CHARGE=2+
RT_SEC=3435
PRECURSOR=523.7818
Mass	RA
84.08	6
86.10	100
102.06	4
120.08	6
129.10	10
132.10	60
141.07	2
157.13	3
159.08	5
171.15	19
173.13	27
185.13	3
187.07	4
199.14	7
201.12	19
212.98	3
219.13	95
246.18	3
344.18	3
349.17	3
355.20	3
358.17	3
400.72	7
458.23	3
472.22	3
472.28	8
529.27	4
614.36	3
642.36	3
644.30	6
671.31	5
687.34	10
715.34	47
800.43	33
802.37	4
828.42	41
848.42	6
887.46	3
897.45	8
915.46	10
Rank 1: GEERATAISL (0.99)
Mods: none; Calculated monoisotopic mass: 1045.5404 Da; Backbone bonds with an ion: 6 of 9; Protein: Transcription elongation factor SPT5 (SUPT5H, O00267); Species: Homo sapiens; Measured neutral mass: 1045.549 Da
Annotation: 86.10: imm. L/I, 102.06: imm. E, 132.10: y1, 157.13: AI-28 internal, 159.08: a2, 185.13: AI internal, 187.07: b2, 201.12: y2-18, 219.13: y2, 349.17: b7-18^2, 358.17: b7^2, 458.23: b9^2, 472.22: b4, 644.30: b6, 687.34: a7, 715.34: b7, 800.43: a8, 828.42: b8, 887.46: a9, 897.45: b9-18, 915.46: b9

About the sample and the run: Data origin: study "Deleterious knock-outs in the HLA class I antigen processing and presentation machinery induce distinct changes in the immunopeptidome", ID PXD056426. The biological material was derived from Homo sapiens. Sample details: strain: HAP1; material: cultured cells; extract: HLA class I immunopeptides (W6/32 immunoprecipitation). Digestion protocol: none (no protease). Fragmentation was carried out by HCD, with Q Exactive HF as the instrument.